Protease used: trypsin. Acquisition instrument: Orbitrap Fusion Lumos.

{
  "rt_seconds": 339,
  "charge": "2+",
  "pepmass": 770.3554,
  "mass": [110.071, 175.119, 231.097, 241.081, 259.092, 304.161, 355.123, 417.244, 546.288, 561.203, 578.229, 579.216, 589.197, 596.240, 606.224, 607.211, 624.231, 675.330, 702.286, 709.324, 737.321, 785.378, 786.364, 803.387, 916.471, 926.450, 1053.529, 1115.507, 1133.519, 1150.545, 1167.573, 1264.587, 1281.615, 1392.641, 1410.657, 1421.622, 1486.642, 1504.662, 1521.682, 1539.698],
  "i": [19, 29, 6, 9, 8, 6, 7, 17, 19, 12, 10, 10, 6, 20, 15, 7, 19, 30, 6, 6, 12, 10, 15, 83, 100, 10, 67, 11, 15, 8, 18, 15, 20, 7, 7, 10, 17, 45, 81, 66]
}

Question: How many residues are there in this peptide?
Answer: Its length is 12 residues.

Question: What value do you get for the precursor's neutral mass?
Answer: Applying (m/z − 1.00728) × 2 yields 1538.696 Da.

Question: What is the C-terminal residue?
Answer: Arginine (R)

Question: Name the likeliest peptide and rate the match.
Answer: EENNHLQEELER
ID confidence: 99%

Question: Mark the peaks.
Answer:
immonium H	110.07
y1+	175.12
a2+	231.10
b2-H2O+	241.08
b2+	259.09
y2+	304.16
b3-H2O+	355.12
y3+	417.24
y4+	546.29
a5+	596.24
b5-H2O+	606.22
b5-NH3+	607.21
b5+	624.23
y5+	675.33
a6+	709.32
b6+	737.32
y6-H2O+	785.38
y6-NH3+	786.36
y6+	803.39
y7+	916.47
y8+	1053.53
y9-NH3+	1150.55
y9+	1167.57
y10-NH3+	1264.59
y10+	1281.62
y11-H2O+	1392.64
y11+	1410.66
prec+	1539.70

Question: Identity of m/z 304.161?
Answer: Ion: y2+. m/z: 304.161. Corresponds to the last 2 residues (ER), charge 1+.

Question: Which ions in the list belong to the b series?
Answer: b2, b5 and b6.